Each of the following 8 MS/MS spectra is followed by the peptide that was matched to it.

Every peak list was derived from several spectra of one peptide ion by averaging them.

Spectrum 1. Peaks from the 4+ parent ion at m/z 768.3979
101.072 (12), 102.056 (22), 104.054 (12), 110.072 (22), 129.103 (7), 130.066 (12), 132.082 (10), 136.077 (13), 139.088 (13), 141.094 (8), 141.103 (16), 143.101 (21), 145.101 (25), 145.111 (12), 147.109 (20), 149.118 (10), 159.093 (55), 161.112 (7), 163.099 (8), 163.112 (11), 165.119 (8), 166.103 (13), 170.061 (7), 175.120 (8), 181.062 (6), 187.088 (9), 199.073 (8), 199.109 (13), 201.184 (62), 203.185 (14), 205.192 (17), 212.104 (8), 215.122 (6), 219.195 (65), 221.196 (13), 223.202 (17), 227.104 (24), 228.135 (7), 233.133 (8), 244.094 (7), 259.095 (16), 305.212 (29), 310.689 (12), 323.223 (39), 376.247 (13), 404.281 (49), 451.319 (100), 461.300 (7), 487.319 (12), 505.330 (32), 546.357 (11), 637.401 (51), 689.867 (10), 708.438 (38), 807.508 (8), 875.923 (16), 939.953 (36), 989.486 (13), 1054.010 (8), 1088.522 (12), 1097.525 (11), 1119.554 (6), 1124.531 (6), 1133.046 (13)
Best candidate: (itraq8)-VTPNMSTWRPC(cam)DQVESAVAWK(itraq8)
Chance of being right: 90%
Other possibilities: none
Molecular formula: C121[13C]14H212N36[15N]2O39S2
Residues whose order the peaks leave open: P3-A17
Ions assigned: 451.319 [y1]; 159.093 [Imm-W]; 637.401 [y2]; 404.281 [b1]; 708.438 [y3]; 505.330 [b2]; 305.212 [intact tag]; 102.056 [Imm-E]; 310.689 [y2-NH3^2]; 101.072 [Imm-Q]; 1088.522 [b16-NH3^2]; 104.054 [Imm-M]; 487.319 [b2-H2O]; 807.508 [y4]

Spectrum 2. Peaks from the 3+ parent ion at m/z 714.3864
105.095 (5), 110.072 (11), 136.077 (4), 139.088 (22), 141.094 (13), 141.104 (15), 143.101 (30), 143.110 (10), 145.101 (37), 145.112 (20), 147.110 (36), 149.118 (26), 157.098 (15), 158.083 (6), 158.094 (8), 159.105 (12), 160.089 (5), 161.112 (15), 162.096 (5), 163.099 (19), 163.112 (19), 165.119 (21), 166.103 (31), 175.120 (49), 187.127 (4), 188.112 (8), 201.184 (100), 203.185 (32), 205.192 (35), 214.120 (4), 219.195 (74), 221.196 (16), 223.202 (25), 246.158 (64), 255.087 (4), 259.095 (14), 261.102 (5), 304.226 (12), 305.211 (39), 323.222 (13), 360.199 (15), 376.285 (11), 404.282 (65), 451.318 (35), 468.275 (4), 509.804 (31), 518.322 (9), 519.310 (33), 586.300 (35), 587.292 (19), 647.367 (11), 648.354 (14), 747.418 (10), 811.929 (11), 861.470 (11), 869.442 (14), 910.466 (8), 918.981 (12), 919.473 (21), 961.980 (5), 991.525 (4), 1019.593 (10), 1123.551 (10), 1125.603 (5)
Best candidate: (itraq8)-VN(deam)EVNFDK(itraq8)PENAR
Chance of being right: 99%
Other possibilities: none
Molecular formula: C79[13C]14H149N25[15N]2O30
Residues whose order the peaks leave open: F6-D7, P9-E10
Ions assigned: 404.282 [b1]; 246.158 [y2]; 175.120 [y1]; 305.211 [intact tag]; 586.300 [y5]; 519.310 [b2]; 509.804 [y6^2]; 360.199 [y3]; 648.354 [b3]; 869.442 [y12^2]; 811.929 [y11^2]; 861.470 [b5]; 376.285 [a1]; 747.418 [b4]; 1123.551 [b7]; 158.094 [y1-NH3]

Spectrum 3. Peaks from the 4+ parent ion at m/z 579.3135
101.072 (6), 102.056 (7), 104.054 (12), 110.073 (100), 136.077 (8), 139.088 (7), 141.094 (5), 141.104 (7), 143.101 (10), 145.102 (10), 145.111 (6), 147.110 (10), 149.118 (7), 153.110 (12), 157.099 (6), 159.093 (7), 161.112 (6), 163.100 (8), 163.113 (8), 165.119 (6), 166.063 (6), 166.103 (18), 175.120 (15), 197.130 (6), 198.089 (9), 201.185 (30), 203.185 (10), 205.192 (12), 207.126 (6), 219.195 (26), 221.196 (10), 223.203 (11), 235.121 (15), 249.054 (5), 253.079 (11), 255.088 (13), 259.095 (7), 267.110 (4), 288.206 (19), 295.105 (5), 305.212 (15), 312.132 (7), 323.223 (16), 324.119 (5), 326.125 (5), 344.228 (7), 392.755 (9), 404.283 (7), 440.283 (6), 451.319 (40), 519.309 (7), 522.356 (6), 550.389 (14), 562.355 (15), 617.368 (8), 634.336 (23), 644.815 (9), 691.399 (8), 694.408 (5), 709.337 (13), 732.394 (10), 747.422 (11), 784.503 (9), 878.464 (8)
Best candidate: (itraq8)-VN(deam)DIMHTGDEIPHVK(itraq8)
Chance of being right: 99%
Other possibilities: none
Molecular formula: C87[13C]14H164N26[15N]2O31S
Residues whose order the peaks leave open: H6-D9
Ions assigned: 110.073 [Imm-H]; 451.319 [y1]; 634.336 [b3]; 305.212 [intact tag]; 550.389 [y2]; 709.337 [b10^2]; 104.054 [Imm-M]; 747.422 [b4]; 392.755 [y4^2]; 784.503 [y4]; 644.815 [b9^2]; 878.464 [b5]; 102.056 [Imm-E]; 344.228 [y3^2]; 519.309 [b2]; 404.283 [b1]

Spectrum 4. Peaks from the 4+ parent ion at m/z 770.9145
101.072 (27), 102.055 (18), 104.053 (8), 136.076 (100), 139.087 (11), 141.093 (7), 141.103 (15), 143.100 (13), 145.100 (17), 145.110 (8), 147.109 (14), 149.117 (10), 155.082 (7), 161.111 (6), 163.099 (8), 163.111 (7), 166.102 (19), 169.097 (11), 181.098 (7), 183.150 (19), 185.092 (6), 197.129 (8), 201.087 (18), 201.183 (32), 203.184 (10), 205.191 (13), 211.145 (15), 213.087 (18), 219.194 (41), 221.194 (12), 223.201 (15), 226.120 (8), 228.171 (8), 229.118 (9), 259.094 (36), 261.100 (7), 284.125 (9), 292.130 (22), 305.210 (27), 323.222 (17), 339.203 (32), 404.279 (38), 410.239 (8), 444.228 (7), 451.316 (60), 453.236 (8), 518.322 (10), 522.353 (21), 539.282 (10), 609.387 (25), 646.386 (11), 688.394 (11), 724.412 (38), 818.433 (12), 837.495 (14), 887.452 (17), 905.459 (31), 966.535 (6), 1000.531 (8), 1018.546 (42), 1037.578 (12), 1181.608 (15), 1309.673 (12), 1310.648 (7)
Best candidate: (itraq8)-VNQGDSLYQIDPAPLQAELN(deam)SAK(itraq8)
Chance of being right: 99%
Other possibilities: none
Molecular formula: C121[13C]14H218N34[15N]2O45
Residues whose order the peaks leave open: G4-D5, I10-A13, P14-Q16
Ions assigned: 136.076 [Imm-Y]; 451.316 [y1]; 1018.546 [b7]; 724.412 [y4]; 404.279 [b1]; 339.203 [int PLQ]; 905.459 [b6]; 101.072 [Imm-Q]; 305.210 [intact tag]; 609.387 [y3]; 292.130 [int YQ]; 522.353 [y2]; 183.150 [int PL-CO]; 213.087 [int DP]; 201.087 [int AE]; 102.055 [Imm-E]; 887.452 [b6-H2O]; 1181.608 [b8]; 211.145 [int PL]; 141.103 [int PA-CO]; 837.495 [y5]; 1309.673 [b9]; 818.433 [b5]; 1037.578 [y7]; 169.097 [int PA]; 688.394 [y10^2]; 646.386 [b3]; 518.322 [b2]; 539.282 [int PLQAE]; 229.118 [int ID]; 284.125 [int DPA]; 1000.531 [b7-H2O]; 410.239 [int APLQ]; 966.535 [y6]; 185.092 [int DP-CO]

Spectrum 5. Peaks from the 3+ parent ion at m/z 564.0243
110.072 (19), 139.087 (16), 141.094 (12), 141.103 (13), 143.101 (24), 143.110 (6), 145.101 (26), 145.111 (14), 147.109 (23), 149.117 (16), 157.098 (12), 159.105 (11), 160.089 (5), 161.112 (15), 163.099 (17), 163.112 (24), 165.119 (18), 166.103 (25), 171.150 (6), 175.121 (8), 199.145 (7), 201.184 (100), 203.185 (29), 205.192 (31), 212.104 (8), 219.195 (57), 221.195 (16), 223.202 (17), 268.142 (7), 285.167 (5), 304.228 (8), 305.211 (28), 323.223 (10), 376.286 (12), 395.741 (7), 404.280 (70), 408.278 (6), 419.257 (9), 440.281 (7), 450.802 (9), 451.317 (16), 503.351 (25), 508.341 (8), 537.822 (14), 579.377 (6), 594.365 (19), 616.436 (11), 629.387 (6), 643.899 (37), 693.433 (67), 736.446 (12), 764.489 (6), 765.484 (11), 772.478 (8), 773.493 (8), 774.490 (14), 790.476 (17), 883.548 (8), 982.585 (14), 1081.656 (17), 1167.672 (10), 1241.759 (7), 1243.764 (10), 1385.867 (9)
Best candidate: (itraq8)-VVIAGRPNAGK(itraq8)
Chance of being right: 99%
Other possibilities: none
Molecular formula: C61[13C]14H132N22[15N]2O19
Residues whose order the peaks leave open: A4-R6, P7-N8
Ions assigned: 404.280 [b1]; 643.899 [y10^2]; 305.211 [intact tag]; 503.351 [b2]; 594.365 [y9^2]; 790.476 [y5]; 451.317 [y1]; 537.822 [y8^2]; 376.286 [a1]; 616.436 [b3]; 450.802 [b6^2]; 508.341 [y2]; 395.741 [y5^2]; 579.377 [y3]; 285.167 [int AGR]

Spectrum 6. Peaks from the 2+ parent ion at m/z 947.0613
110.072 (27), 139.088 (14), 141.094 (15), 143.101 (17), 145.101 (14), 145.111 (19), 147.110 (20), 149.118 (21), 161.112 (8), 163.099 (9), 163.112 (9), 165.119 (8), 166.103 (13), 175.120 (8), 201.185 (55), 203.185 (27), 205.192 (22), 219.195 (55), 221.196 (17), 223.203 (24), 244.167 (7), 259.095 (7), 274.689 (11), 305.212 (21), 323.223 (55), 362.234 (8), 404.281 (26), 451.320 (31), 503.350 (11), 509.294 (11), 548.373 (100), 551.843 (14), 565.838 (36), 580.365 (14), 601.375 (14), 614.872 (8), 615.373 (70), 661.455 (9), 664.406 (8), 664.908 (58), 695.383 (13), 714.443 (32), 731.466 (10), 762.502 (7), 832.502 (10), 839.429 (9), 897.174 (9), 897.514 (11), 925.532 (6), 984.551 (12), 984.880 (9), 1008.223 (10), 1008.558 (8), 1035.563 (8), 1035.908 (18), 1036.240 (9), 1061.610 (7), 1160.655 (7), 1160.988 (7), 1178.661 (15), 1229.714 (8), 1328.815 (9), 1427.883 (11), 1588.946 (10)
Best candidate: (itraq8)-VVVETPVGLN(deam)EK(itraq8)
Chance of being right: 90%
Other possibilities: none
Molecular formula: C71[13C]14H145N19[15N]2O26
Residues whose order the peaks leave open: V3-E4, P6-L9
Ions assigned: 451.320 [y1]; 404.281 [b1]; 305.212 [intact tag]; 580.365 [y2]; 695.383 [y3]; 503.350 [b2]; 731.466 [b4]; 832.502 [b5]; 1061.610 [y7]

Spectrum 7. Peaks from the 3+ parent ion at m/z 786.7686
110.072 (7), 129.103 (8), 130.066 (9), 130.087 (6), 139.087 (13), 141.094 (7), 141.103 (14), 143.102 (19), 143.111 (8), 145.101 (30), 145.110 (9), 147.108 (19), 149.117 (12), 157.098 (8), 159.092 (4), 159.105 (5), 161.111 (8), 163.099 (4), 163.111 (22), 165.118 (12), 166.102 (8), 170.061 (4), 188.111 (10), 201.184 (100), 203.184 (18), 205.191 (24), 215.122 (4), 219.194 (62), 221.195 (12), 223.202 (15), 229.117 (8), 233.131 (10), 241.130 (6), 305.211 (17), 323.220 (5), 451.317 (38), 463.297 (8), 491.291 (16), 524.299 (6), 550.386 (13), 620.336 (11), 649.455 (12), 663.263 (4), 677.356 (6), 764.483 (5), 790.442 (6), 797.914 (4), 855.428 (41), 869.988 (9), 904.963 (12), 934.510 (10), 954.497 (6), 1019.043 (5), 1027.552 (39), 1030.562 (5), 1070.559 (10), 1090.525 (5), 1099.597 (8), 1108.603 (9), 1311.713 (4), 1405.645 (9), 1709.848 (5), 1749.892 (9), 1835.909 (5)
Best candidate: (itraq8)-WEGITRPYSAEDVVK(itraq8)
Chance of being right: 99%
Other possibilities: none
Molecular formula: C93[13C]14H168N26[15N]2O31
Residues whose order the peaks leave open: T5-R6, P7-E11
Ions assigned: 855.428 [b12^2]; 451.317 [y1]; 305.211 [intact tag]; 491.291 [b1]; 550.386 [y2]; 904.963 [b13^2]; 649.455 [y3]; 620.336 [b2]; 934.510 [y14^2]; 869.988 [y13^2]; 463.297 [a1]; 677.356 [b3]; 954.497 [b14^2]; 790.442 [b4]; 524.299 [b6^2]; 1030.562 [b6-NH3]; 1709.848 [b12]; 764.483 [y4]; 797.914 [b11^2]; 159.092 [Imm-W]; 1311.713 [y9]; 663.263 [int PYSAED]

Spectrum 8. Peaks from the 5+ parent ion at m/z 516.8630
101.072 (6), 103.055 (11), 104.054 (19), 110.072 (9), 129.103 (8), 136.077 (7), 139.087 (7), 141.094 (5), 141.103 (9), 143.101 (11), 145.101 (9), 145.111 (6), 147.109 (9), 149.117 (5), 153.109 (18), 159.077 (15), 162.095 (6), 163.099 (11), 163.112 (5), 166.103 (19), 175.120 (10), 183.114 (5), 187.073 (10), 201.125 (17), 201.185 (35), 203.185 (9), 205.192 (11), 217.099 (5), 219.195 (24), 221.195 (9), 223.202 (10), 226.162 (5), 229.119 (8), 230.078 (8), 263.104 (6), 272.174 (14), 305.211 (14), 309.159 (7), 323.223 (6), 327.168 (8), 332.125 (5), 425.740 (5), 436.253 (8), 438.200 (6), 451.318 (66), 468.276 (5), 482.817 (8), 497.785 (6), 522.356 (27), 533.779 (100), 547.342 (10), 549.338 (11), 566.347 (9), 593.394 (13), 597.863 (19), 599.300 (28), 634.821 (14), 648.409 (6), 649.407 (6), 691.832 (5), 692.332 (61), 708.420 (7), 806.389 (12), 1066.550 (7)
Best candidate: (itraq8)-YRPETDMADLDNFDAAK(itraq8)
Chance of being right: 99%
Other possibilities: none
Molecular formula: C98[13C]14H174N28[15N]2O37S
Residues whose order the peaks leave open: R2-E4, T5-D6, L10-D11, N12-F13
Ions assigned: 533.779 [b6^2]; 451.318 [y1]; 692.332 [b9^2]; 599.300 [b7^2]; 522.356 [y2]; 104.054 [Imm-M]; 201.125 [int DL-CO]; 159.077 [int AD-CO]; 305.211 [intact tag]; 634.821 [b8^2]; 593.394 [y3]; 806.389 [b11^2]; 187.073 [int AD]; 230.078 [int DN]; 229.119 [int DL]; 136.077 [Imm-Y]; 1066.550 [b6]; 708.420 [y4]; 263.104 [int FD]; 468.276 [b1]; 425.740 [b4^2]; 226.162 [y1^2]

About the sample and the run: Material from Escherichia coli was analysed. Fragmentation type: HCD.